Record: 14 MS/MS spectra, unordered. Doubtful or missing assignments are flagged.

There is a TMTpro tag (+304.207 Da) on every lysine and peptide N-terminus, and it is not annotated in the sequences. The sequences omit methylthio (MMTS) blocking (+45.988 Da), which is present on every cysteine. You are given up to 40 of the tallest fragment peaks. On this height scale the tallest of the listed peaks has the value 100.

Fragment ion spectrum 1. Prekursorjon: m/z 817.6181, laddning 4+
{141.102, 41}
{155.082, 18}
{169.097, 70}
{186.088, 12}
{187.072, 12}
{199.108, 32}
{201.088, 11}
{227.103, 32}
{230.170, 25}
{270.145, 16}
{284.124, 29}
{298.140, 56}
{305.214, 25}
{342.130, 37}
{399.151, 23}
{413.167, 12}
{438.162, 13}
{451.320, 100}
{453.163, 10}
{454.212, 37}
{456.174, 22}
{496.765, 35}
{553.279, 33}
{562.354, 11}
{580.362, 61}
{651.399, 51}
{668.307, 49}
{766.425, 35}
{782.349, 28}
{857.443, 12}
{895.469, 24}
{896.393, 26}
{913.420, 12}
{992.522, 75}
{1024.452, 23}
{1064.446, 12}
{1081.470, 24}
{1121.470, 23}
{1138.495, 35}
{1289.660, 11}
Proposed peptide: CVDNNQGGPGEDGAQGEPAEPEDAEK
Match confidence: confident, 99%
Alternatives: -
Modifications: only the fixed ones
Precursor error: -4.8 ppm
Neutral mass: 3266.443 Da
Peak labels:
141.102: internal PA-CO
155.082: internal GP
169.097: internal PA
186.088: internal QG
187.072: internal GE
199.108: internal EP-CO
201.088: internal AE
227.103: internal EP
284.124: internal PGE
298.140: internal EPA
305.214: tag ion
342.130: internal PED
399.151: internal PGED
413.167: internal PEDA
451.320: y1
454.212: b1
456.174: internal PGEDG
496.765: y6 2+
553.279: b2
562.354: y2-H2O
580.362: y2
651.399: y3
668.307: b3
766.425: y4
782.349: b4
895.469: y5
896.393: b5
992.522: y6
1024.452: b6
1064.446: b7-NH3
1081.470: b7
1121.470: b8-NH3
1138.495: b8
1289.660: y9

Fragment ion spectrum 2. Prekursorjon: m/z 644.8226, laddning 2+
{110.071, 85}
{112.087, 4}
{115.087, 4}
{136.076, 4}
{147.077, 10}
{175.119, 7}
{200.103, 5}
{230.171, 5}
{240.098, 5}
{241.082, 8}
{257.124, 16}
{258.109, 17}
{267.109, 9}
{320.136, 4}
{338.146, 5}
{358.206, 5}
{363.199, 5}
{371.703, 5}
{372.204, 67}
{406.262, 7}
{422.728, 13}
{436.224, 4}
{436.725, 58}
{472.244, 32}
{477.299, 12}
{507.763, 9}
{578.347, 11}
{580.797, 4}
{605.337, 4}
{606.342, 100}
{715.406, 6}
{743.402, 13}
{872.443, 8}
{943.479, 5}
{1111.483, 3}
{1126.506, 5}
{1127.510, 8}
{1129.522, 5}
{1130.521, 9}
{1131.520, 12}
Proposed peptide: TAEHEAAQQ
Match confidence: confident, 99%
Alternatives: -
Modifications: only the fixed ones
Precursor error: -5.7 ppm
Neutral mass: 1287.631 Da
Peak labels:
110.071: imm H
147.077: y1
200.103: internal AQ
257.124: y2-H2O
258.109: y2-NH3
267.109: internal EH
320.136: internal AEH-H2O
338.146: internal AEH
363.199: b4-H2O 2+
372.204: b4 2+
406.262: b1
436.725: b5 2+
472.244: b6 2+
477.299: b2
507.763: b7 2+
578.347: a3
606.342: b3
715.406: a4
743.402: b4
872.443: b5
943.479: b6

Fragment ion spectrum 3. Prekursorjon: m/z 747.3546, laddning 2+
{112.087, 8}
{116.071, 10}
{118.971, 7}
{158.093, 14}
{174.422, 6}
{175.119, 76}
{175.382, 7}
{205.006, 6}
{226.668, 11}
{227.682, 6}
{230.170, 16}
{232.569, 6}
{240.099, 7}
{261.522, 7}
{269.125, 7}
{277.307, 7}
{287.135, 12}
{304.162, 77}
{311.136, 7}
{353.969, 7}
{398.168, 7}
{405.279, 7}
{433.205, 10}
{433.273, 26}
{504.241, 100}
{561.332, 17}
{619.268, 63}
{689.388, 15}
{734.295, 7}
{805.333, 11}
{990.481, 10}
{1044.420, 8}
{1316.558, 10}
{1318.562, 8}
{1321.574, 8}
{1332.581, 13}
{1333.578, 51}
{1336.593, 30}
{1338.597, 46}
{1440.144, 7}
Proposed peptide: QQQADDAEER
Match confidence: confident, 99%
Alternatives: -
Modifications: only the fixed ones
Precursor error: -8.8 ppm
Neutral mass: 1492.695 Da
Peak labels:
112.087: imm R-NH3
158.093: y1-NH3
175.119: y1
287.135: y2-NH3
304.162: y2
405.279: a1
433.205: y3
433.273: b1
504.241: y4
561.332: b2
619.268: y5
689.388: b3
734.295: y6
805.333: y7
990.481: b6
1044.420: y9-NH3

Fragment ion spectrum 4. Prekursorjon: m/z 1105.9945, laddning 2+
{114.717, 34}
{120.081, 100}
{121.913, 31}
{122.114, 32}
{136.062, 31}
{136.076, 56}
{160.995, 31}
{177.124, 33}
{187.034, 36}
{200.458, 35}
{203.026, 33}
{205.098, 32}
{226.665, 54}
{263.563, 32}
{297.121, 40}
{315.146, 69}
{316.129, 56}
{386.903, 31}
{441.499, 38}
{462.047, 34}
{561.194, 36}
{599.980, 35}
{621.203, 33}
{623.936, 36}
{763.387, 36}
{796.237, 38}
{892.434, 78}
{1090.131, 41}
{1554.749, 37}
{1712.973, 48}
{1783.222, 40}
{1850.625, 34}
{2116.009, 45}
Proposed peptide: SENQEFYQDTFGQQW
Match confidence: tentative, 60%
Alternatives: -
Neutral mass: 2209.974 Da
Peak labels:
120.081: imm F
136.076: imm Y
205.098: y1
315.146: y2-H2O
316.129: y2-NH3
763.387: b4
892.434: b5

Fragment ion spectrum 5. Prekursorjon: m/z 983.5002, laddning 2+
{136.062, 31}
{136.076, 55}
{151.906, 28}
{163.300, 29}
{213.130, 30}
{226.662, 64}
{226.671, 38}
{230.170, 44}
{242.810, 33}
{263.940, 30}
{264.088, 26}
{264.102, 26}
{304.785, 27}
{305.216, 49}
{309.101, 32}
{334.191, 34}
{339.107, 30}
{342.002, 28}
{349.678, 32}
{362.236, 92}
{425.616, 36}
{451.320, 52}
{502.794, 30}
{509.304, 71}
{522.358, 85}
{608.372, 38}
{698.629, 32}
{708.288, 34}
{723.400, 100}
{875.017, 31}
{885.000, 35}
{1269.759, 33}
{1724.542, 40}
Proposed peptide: GFVDFNSEEDAK
Match confidence: confident, 99%
Alternatives: -
Modifications: only the fixed ones
Precursor error: -6.0 ppm
Neutral mass: 1964.986 Da
Peak labels:
305.216: tag ion
362.236: b1
451.320: y1
509.304: b2
522.358: y2
608.372: b3
723.400: b4

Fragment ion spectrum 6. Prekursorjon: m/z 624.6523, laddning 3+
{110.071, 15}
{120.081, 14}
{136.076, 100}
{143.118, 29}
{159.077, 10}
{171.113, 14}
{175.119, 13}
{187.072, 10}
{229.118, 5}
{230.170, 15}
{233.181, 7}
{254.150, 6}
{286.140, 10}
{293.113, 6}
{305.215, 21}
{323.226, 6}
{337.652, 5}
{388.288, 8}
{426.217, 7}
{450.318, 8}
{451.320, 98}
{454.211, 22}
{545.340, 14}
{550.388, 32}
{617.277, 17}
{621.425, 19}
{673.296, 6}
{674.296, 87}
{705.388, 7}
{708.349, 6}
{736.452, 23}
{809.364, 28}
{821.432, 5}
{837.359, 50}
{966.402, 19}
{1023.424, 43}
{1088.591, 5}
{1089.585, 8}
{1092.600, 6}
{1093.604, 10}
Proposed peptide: CYGYEGIDAVK
Match confidence: confident, 99%
Alternatives: -
Modifications: only the fixed ones
Precursor error: -5.5 ppm
Neutral mass: 1870.935 Da
Peak labels:
136.076: imm Y
143.118: internal GI-CO
159.077: internal EG-CO
171.113: internal GI
187.072: internal EG
229.118: internal ID
286.140: internal GID
293.113: internal YE
305.215: tag ion
426.217: a1
451.320: y1
454.211: b1
550.388: y2
617.277: b2
621.425: y3
674.296: b3
736.452: y4
809.364: a4
837.359: b4
966.402: b5
1023.424: b6

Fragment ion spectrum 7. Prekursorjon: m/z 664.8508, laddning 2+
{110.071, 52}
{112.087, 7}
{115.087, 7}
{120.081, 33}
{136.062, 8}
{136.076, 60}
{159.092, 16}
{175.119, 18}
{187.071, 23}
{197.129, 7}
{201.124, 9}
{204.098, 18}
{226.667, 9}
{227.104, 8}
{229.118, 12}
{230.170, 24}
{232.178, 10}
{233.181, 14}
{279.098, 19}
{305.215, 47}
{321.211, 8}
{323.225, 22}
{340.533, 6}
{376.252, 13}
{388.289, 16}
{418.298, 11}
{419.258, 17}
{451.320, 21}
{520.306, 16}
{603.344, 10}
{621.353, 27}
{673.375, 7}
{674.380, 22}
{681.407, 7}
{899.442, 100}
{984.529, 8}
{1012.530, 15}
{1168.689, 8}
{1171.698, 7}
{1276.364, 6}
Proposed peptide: NTTYDLIAN
Match confidence: confident, 99%
Alternatives: -
Modifications: only the fixed ones
Precursor error: -5.6 ppm
Neutral mass: 1327.687 Da
Peak labels:
136.076: imm Y
187.071: y2-NH3
204.098: y2
305.215: tag ion
419.258: b1
520.306: b2
603.344: b3-H2O
621.353: b3
899.442: b5
984.529: a6
1012.530: b6

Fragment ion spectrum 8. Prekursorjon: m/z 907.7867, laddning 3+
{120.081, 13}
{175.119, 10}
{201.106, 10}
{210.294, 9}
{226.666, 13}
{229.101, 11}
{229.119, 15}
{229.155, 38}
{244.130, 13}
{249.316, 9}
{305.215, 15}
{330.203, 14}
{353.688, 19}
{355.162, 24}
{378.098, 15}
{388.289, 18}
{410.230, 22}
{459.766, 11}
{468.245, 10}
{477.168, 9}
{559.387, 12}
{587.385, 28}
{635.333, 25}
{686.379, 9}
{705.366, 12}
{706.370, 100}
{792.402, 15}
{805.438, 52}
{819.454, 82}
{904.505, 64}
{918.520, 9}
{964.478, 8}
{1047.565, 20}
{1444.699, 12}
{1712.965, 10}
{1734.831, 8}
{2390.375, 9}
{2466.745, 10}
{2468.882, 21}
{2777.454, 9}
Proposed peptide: SGDAAIVEMVPGKPMCVESF
Match confidence: fairly confident, 90%
Alternatives: -
Modifications: only the fixed ones
Precursor error: -5.9 ppm
Neutral mass: 2720.338 Da
Peak labels:
120.081: imm F
305.215: tag ion
378.098: internal PMC
477.168: internal PMCV
587.385: internal PGK
635.333: b4
706.370: b5
819.454: b6
918.520: b7
964.478: internal PGKPMC
1047.565: b8
1444.699: y10

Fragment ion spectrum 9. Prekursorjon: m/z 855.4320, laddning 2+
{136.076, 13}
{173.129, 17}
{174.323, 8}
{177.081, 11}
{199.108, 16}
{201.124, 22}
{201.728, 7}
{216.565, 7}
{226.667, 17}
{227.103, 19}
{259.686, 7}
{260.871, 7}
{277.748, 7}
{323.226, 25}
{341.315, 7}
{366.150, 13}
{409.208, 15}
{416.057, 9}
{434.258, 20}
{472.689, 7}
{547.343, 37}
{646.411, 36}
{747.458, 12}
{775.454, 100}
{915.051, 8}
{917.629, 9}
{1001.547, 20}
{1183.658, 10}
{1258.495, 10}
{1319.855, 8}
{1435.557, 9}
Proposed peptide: EIVEPELSIEVC
Match confidence: leaning, 75%
Alternatives: -
Neutral mass: 1708.849 Da
Peak labels:
173.129: internal LS-CO
199.108: internal EP-CO
201.124: internal LS
227.103: internal EP
434.258: b1
547.343: b2
646.411: b3
747.458: a4
775.454: b4
1001.547: b6
1183.658: b8-H2O

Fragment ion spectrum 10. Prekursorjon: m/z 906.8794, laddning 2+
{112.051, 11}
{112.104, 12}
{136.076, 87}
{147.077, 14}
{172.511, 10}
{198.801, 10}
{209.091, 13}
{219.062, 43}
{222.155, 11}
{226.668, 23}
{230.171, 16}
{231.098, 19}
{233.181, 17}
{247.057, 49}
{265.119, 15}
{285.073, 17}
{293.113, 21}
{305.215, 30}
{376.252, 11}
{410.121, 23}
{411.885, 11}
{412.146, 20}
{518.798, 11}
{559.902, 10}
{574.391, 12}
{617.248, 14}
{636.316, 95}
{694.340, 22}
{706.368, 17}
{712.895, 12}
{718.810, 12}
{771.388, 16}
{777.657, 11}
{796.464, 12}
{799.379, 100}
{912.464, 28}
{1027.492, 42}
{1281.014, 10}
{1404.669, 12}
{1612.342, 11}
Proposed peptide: TDDYLDQPCYET
Match confidence: tentative, 60%
Alternatives: -
Neutral mass: 1811.744 Da
Peak labels:
136.076: imm Y
231.098: y2-H2O
305.215: tag ion
410.121: internal PCY
636.316: b3
771.388: a4
799.379: b4
912.464: b5
1027.492: b6

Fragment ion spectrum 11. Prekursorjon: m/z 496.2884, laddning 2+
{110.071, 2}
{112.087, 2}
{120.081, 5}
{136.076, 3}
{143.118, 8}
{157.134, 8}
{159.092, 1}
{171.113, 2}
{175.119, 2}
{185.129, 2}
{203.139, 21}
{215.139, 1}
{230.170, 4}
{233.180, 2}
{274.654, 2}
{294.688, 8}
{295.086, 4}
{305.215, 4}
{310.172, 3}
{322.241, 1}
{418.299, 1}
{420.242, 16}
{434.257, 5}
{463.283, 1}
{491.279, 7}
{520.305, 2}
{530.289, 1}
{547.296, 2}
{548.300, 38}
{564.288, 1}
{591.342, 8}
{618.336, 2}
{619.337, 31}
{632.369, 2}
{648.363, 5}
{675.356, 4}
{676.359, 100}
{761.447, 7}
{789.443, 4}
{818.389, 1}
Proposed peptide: DAGAGLLA
Match confidence: confident, 99%
Alternatives: -
Modifications: only the fixed ones
Precursor error: -4.8 ppm
Neutral mass: 990.562 Da
Peak labels:
143.118: internal GL-CO
171.113: internal GL
185.129: y2-H2O
203.139: y2
305.215: tag ion
420.242: b1
463.283: a2
491.279: b2
520.305: a3
530.289: b3-H2O
548.300: b3
591.342: a4
619.337: b4
648.363: a5
676.359: b5
761.447: a6
789.443: b6

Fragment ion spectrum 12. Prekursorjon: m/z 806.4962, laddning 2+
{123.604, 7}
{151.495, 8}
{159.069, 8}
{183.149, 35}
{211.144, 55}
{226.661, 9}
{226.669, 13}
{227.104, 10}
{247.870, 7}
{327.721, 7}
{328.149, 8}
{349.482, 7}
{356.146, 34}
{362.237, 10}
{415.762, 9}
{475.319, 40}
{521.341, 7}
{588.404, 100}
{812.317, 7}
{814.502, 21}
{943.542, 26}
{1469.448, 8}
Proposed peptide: GLLPEELTPLIL
Match confidence: leaning, 75%
Alternatives: -
Neutral mass: 1610.978 Da
Peak labels:
183.149: internal LP-CO
211.144: internal LP
227.104: internal PE
356.146: internal PEE
362.237: b1
475.319: b2
588.404: b3
814.502: b5
943.542: b6

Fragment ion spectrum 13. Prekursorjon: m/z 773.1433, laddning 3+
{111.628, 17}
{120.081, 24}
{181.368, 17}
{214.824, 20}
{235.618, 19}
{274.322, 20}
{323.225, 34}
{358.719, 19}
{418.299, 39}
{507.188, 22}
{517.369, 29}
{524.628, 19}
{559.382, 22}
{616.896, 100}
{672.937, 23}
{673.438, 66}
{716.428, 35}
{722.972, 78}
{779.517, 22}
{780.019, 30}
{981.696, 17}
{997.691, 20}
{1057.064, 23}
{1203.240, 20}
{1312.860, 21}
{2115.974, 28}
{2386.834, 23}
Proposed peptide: IVPAKDLVLLSEIEVA
Match confidence: fairly confident, 90%
Alternatives: -
Modifications: only the fixed ones
Precursor error: -3.6 ppm
Neutral mass: 2316.408 Da
Peak labels:
418.299: b1
517.369: b2
559.382: b5 2+
616.896: b6 2+
673.438: b7 2+
716.428: internal PAKD
722.972: b8 2+
779.517: b9 2+
780.019: b9 2+ isotope

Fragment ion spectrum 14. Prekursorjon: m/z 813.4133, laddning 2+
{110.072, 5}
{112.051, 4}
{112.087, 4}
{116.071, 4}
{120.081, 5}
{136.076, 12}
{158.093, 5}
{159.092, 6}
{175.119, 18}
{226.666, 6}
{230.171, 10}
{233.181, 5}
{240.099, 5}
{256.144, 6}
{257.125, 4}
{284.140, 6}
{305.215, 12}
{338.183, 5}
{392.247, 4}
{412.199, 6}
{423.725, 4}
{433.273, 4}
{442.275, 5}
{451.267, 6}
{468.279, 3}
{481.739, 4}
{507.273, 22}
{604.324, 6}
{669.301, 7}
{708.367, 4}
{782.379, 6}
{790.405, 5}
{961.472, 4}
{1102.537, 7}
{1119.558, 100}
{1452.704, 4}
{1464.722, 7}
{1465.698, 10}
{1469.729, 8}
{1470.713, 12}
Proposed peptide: SDPWQQELYR
Match confidence: confident, 99%
Alternatives: -
Modifications: only the fixed ones
Precursor error: -3.1 ppm
Neutral mass: 1624.812 Da
Peak labels:
112.087: imm R-NH3
136.076: imm Y
158.093: y1-NH3
159.092: imm W
175.119: y1
256.144: internal PW-CO
257.125: internal QQ
284.140: internal PW
305.215: tag ion
338.183: y2
392.247: b1
412.199: internal PWQ
451.267: y3
507.273: b2
604.324: b3
669.301: internal PWQQE
708.367: y5
782.379: internal PWQQEL
790.405: b4
1102.537: y8-NH3
1119.558: y8

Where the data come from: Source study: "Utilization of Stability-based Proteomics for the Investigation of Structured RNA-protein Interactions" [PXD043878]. Organism: Homo sapiens. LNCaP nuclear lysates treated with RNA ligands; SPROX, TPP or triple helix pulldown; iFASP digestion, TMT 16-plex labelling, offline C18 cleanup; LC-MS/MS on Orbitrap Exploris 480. Experimental condition: strain: LNCaP; material: nuclear lysate. Digested with trypsin. Spectra were acquired by HCD fragmentation; the instrument was Orbitrap Exploris 480.